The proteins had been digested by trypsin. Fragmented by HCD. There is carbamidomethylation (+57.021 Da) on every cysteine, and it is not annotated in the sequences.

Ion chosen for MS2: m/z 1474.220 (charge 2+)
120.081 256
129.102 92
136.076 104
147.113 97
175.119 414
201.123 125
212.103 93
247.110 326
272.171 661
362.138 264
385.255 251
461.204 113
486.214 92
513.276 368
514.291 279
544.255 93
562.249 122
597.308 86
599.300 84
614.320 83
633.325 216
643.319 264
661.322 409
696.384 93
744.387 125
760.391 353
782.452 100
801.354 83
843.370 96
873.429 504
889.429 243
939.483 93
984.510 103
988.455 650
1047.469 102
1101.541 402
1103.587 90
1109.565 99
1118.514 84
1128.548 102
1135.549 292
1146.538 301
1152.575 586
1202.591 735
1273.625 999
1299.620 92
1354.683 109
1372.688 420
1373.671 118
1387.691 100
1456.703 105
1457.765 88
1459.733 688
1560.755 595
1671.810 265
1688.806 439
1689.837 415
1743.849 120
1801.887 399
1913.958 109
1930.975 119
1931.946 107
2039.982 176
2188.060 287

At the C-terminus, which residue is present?
Residue: arginine (R).

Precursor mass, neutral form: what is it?
2946.425 Da = 2 × (m/z − 1.00728).

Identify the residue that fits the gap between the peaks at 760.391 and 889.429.
Peak-to-peak difference 129.038; matches glutamate (E), residue mass 129.043.

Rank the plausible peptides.
VM[Oxidation]VDSLVEQEIQTSVATLDETEELPR
Conf.: confident, 99%

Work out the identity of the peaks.
1273.625 is y11, 1202.591 is y10, 1459.733 is y13, 272.171 is y2, 988.455 is y8, 1560.755 is y14, 873.429 is y7, 1688.806 is y15, 1372.688 is y12, 175.119 is y1, 661.322 is b6, 1101.541 is y9, 760.391 is b7, 247.110 is b2, 1146.538 is b10, 1135.549 is y20-NH3++, 2188.060 is y19, 514.291 is y4, 1671.810 is y15-NH3, 643.319 is b6-H2O, 362.138 is int. M[Oxidation]VD, 385.255 is y3, 889.429 is b8, 633.325 is a6, 201.123 is int. SL, 744.387 is y6, 1930.975 is y17, 461.204 is b4, 1354.683 is y12-H2O, 1387.691 is b12

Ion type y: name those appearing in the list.
y1, y2, y3, y4, y6, y7, y8, y9, y10, y11, y12, y13, y14, y15, y17 and y19.

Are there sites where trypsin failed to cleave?
It has none.